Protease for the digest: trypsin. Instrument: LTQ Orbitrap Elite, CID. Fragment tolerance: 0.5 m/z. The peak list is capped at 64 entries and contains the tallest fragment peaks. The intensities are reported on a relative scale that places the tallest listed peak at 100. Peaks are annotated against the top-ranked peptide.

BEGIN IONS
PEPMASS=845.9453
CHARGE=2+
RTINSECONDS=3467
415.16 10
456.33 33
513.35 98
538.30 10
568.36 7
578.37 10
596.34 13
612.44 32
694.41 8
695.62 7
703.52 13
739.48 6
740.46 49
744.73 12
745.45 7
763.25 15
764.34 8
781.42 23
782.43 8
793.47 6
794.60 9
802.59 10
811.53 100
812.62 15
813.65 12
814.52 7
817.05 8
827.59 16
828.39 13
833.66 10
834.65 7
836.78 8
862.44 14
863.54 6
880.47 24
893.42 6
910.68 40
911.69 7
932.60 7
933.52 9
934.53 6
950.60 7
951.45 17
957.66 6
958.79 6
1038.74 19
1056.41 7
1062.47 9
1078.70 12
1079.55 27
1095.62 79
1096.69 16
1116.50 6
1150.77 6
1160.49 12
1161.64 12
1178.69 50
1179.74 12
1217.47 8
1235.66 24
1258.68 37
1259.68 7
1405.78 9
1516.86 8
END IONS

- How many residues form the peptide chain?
  16 amino acid residues.

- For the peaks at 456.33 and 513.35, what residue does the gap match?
  The match is glycine (G): gap 57.02, residue mass 57.02.

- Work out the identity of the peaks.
  456.33: y4
513.35: y5
612.44: y6
740.46: y7
811.53: y8
910.68: y9
1038.74: y10
1095.62: y11
1258.68: y12
1405.78: y13
703.52: y13(2+)
802.59: y15(2+)
596.34: b5
781.42: b7
880.47: b8
951.45: b9
1079.55: b10
1178.69: b11
1235.66: b12
1516.86: b15
1078.70: y11-NH3
415.16: b4-H2O
578.37: b5-H2O
763.25: b7-H2O
862.44: b8-H2O
933.52: b9-H2O
1062.47: b10-NH3
568.36: a5
782.43: b7 isotope
812.62: y8 isotope
911.69: y9 isotope
1096.69: y11 isotope
1179.74: b11 isotope
1259.68: y12 isotope

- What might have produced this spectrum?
  SPTFYGQVAQVGPLAR, very high, 99%

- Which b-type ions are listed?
  b5, b7, b8, b9, b10, b11, b12 and b15.

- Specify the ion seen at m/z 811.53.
  The m/z 811.53 peak is y8, meaning the last 8 residues (AQVGPLAR), charge 1+.